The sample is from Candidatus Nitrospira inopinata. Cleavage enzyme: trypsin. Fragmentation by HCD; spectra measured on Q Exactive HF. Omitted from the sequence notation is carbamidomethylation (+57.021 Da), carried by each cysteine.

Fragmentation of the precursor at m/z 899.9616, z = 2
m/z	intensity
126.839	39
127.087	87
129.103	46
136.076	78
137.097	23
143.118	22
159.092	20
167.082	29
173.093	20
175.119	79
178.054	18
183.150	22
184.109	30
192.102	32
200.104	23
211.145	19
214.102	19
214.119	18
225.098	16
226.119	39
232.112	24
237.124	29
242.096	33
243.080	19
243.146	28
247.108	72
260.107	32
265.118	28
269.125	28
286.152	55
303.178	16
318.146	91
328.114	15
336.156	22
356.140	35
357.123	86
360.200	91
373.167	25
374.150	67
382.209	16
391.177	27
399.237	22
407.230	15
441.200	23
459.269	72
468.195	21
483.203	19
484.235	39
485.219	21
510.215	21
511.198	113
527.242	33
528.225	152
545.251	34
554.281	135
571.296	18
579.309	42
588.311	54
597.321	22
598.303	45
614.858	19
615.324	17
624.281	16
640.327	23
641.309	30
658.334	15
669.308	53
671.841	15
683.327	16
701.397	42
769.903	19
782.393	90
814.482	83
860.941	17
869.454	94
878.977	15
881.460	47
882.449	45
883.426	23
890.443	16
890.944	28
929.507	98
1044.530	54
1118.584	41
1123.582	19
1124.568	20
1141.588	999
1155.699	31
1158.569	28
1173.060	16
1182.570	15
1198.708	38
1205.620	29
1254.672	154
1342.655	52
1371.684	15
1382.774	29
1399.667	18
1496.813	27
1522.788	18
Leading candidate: QMNK[Carbamyl]LPDDIIEVGQR
Conf.: strong
Lower-ranked matches: none close
Modified residues: carbamylation on K4
Chemical formula: C75H127N23O26S
Calculated monoisotopic mass: 1797.9043 Da
Precursor mass error: +2.4 ppm
Bonds covered: 13 of 14
Source protein: LysM domain-containing protein (NITINOP_2059, A0A0S4KRR2)
Residues: 204-218
Taxon: Candidatus Nitrospira
Neutral mass: 1797.909 Da
Order not fixed by the main ion series: Q1-M2
Fragment assignments:
y10: 1141.588
y11: 1254.672
b4-NH3: 528.225
PDDII internal: 554.281
y8: 929.507
y3: 360.200
b3-NH3: 357.123
y7: 814.482
y1: 175.119
y4: 459.269
b3: 374.150
y2-NH3: 286.152
y9: 1044.530
y5: 588.311
y6: 701.397
b3-H2O: 356.140
b4: 545.251
b4-H2O: 527.242
b2-H2O: 242.096
b2: 260.107
b5-NH3: 641.309
a2: 232.112
b5-H2O: 640.327
LPDD internal: 441.200
LP-CO internal: 183.150
NK[Carbamyl]L internal: 399.237
y10-NH3: 1124.568
b2-NH3: 243.080
y10-H2O: 1123.582
LP internal: 211.145
y10²⁺: 571.296
y13-NH3: 1522.788
PDDIIE internal: 683.327
y2: 303.178
b5: 658.334
PDD internal: 328.114